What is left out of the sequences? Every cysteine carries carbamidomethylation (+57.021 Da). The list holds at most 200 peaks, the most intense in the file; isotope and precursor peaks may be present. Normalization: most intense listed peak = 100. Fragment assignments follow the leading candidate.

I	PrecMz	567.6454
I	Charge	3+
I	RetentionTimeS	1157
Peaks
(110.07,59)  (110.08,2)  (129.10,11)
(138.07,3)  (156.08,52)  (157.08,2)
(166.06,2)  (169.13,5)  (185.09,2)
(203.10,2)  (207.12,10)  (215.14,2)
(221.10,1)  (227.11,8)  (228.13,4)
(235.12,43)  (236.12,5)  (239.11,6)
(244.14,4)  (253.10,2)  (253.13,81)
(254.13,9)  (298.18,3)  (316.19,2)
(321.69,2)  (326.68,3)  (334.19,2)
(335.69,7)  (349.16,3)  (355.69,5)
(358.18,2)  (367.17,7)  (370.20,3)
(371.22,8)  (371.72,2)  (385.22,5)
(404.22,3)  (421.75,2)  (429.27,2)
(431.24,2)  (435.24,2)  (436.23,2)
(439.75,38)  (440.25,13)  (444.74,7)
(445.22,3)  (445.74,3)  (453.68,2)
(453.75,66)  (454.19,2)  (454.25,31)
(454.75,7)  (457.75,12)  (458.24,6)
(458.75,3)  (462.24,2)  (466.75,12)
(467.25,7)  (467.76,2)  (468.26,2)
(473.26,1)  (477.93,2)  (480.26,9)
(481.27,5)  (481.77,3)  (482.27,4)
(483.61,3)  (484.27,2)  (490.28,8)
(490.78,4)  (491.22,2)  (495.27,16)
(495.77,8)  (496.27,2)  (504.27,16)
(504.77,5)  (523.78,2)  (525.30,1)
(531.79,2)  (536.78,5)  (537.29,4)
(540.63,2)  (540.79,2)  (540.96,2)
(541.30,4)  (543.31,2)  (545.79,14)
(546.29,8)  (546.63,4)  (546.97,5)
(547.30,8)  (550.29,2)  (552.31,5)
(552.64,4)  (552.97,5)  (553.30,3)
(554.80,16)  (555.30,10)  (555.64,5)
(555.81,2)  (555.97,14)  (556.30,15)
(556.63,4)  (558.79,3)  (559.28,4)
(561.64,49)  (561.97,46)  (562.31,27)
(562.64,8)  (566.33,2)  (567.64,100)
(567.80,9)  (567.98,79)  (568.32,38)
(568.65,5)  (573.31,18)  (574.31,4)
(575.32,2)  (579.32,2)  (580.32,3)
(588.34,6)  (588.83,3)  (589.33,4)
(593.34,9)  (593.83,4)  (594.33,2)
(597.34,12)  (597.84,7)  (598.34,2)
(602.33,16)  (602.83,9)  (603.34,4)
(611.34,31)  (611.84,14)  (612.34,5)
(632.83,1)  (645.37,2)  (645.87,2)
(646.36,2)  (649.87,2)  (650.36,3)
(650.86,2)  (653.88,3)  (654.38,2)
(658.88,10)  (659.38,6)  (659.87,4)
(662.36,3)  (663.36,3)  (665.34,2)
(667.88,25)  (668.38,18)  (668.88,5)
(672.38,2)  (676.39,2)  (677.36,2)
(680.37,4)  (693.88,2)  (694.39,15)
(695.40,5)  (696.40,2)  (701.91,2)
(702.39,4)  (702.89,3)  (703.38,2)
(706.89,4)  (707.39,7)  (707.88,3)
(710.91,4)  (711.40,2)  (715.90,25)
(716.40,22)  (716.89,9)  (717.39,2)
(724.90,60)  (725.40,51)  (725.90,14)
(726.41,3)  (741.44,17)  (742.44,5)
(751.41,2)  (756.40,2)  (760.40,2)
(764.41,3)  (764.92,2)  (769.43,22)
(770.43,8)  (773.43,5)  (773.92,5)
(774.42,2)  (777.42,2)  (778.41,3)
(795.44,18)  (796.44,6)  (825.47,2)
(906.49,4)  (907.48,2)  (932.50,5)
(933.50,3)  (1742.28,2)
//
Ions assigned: 156.08 -> y1, 253.13 -> y2, 367.17 -> y3, 480.26 -> y4, 593.34 -> y5, 694.39 -> y6, 795.44 -> y7, 932.50 -> y8, 466.75 -> y8 2+, 672.38 -> y12 2+, 244.14 -> b2, 358.18 -> b3, 445.22 -> b4, 573.31 -> b5, 335.69 -> b6 2+, 769.43 -> b7, 385.22 -> b7 2+, 906.49 -> b8, 453.75 -> b8 2+, 504.27 -> b9 2+, 554.80 -> b10 2+, 611.34 -> b11 2+, 667.88 -> b12 2+, 724.90 -> b13 2+, 773.43 -> b14 2+, 138.07 -> y1-H2O, 235.12 -> y2-H2O, 349.16 -> y3-H2O, 677.36 -> y6-NH3, 777.42 -> y7-H2O, 778.41 -> y7-NH3, 457.75 -> y8-H2O 2+, 555.81 -> y10-H2O 2+, 227.11 -> b2-NH3, 326.68 -> b6-H2O 2+, 751.41 -> b7-H2O, 444.74 -> b8-H2O 2+, 495.27 -> b9-H2O 2+, 545.79 -> b10-H2O 2+, 602.33 -> b11-H2O 2+, 658.88 -> b12-H2O 2+, 715.90 -> b13-H2O 2+, 741.44 -> a7, 561.64 -> precursor-H2O 3+, 567.64 -> precursor 3+, 185.09 -> int(TT-H2O), 203.10 -> int(TT), 215.14 -> int(TI), 221.10 -> int(HT-H2O), 228.13 -> int(LN), 239.11 -> int(HT), 298.18 -> int(TTI-H2O), 316.19 -> int(TTI), 334.19 -> int(PVH), 429.27 -> int(TTIL), 110.07 -> immonium H, 157.08 -> y1 iso1, 236.12 -> y2-H2O iso1, 254.13 -> y2 iso1, 454.25 -> b8 2+ iso1, 454.75 -> b8 2+ iso2, 458.24 -> y8-H2O 2+ iso1, 458.75 -> y8-H2O 2+ iso2, 467.25 -> y8 2+ iso1, 467.76 -> y8 2+ iso2, 481.27 -> y4 iso1, 495.77 -> b9-H2O 2+ iso1, 496.27 -> b9-H2O 2+ iso2, 504.77 -> b9 2+ iso1, 546.29 -> b10-H2O 2+ iso1, 555.30 -> b10 2+ iso1, 561.97 -> precursor-H2O 3+ iso1, 562.31 -> precursor-H2O 3+ iso2, 567.98 -> precursor 3+ iso1, 568.32 -> precursor 3+ iso2, 568.65 -> precursor 3+ iso3, 574.31 -> b5 iso1, 575.32 -> b5 iso2, 602.83 -> b11-H2O 2+ iso1, 603.34 -> b11-H2O 2+ iso2, 611.84 -> b11 2+ iso1, 612.34 -> b11 2+ iso2, 659.38 -> b12-H2O 2+ iso1, 659.87 -> b12-H2O 2+ iso2, 668.38 -> b12 2+ iso1, 668.88 -> b12 2+ iso2, 716.40 -> b13-H2O 2+ iso1, 716.89 -> b13-H2O 2+ iso2, 717.39 -> b13-H2O 2+ iso3, 725.40 -> b13 2+ iso1, 725.90 -> b13 2+ iso2, 726.41 -> b13 2+ iso3, 742.44 -> a7 iso1, 770.43 -> b7 iso1, 796.44 -> y7 iso1, 907.48 -> b8 iso1, 933.50 -> y8 iso1
Top candidate: SRNSKPVHTTILNPH [almost certain, 99%]
Mods: none
Chemical formula: C73H121N25O22
Monoisotopic mass: 1699.9118 Da
Error: +1.5 ppm
Share of listed intensity explained: 77%
Bond coverage: 13 of 14
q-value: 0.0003
From protein: Calcium/calmodulin-dependent protein kinase type II subunit alpha (CAMK2A, Q9UQM7)
Organism: Homo sapiens
Residues the ladder does not order: S1-R2

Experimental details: The sample was obtained from Homo sapiens. Sample conditions: material: prefrontal cortex, sarkosyl-insoluble filament extract; clinical group: FTLD-TDP type C; extract: sarkosyl-insoluble, chymotrypsin digest; fraction: 3. Proteins were subjected to digestion with chymotrypsin. Mass spectrometer: Q Exactive Plus. Fragmentation method: HCD.